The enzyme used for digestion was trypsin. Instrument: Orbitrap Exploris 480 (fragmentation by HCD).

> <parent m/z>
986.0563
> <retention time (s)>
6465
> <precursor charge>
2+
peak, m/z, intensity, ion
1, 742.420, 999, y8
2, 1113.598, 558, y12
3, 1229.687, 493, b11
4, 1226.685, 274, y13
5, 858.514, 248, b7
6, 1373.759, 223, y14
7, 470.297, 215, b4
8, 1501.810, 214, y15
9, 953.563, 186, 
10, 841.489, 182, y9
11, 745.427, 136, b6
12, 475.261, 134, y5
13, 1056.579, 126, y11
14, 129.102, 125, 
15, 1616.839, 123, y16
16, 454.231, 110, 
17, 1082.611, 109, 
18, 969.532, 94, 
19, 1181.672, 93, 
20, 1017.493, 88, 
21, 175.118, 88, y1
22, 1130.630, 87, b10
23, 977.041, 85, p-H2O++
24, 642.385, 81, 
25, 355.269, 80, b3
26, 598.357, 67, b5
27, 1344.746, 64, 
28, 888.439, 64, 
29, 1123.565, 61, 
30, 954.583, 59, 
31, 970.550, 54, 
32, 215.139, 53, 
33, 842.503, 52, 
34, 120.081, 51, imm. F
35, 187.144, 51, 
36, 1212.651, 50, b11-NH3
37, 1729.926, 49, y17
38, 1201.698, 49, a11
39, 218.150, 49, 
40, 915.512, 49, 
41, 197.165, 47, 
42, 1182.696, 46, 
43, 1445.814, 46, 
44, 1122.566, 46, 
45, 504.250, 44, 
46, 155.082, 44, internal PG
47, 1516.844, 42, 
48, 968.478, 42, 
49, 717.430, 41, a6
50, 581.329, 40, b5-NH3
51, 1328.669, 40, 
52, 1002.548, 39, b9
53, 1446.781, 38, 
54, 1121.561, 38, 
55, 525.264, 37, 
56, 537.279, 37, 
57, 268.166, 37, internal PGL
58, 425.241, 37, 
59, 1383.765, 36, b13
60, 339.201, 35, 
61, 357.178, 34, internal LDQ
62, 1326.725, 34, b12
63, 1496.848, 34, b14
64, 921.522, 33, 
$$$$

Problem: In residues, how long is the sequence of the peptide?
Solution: Residue count: 19.

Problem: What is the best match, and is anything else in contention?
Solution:
  KLLDQFLGSQVPGLGGSVR (0.99)

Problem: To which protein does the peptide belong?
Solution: Tellurite resistance TerB family protein (RL4161, Q1MBN3, Rhizobium johnstonii), residues 6 to 24 (shared; other genes: 9).

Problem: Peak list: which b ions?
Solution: b3, b4, b5, b6, b7, b9, b10, b11, b12, b13 and b14.